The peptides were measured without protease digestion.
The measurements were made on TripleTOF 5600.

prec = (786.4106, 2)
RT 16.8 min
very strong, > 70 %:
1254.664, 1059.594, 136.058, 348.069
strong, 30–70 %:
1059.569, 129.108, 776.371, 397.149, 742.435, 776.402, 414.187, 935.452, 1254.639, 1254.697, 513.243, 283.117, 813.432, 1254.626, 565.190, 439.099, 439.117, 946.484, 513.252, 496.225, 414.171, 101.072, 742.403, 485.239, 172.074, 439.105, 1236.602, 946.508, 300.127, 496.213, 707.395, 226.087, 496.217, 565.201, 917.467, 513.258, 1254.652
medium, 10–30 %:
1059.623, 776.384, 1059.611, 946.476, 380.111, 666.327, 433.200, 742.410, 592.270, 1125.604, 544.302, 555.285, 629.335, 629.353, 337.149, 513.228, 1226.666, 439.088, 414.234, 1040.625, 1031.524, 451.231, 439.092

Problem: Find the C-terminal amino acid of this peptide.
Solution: Aspartate, written D.

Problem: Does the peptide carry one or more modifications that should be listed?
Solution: No.

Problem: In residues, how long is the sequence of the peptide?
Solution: 15 amino acid residues.

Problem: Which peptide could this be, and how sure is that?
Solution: NGQNVIGLKDSQIAD (near certain, 99%)

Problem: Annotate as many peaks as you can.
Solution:
ion	m/z
y7	776.384
y9 +GL	946.484
y10 +I	1059.569
b2 +NG	172.074
b3 +Q	300.127
b4 +N	414.171
b5 +V	513.243
b12	1254.639
y12-H2O	1254.664
b4-NH3	397.149
b5-NH3	496.217
b7-NH3	666.327
b11-NH3 2+	555.285
b12-H2O	1236.602
a12	1226.666
int GLKD	414.234
immonium Q	101.072

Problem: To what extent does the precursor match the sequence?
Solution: Error +7.3 ppm vs. calculated m/z 786.4048.

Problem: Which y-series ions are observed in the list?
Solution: y7, y9 and y10.

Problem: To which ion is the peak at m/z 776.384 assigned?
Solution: Peak m/z 776.384 -> y7: the last 7 residues (KDSQIAD), charge 1+.

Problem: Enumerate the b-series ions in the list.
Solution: b2, b3, b4, b5 and b12.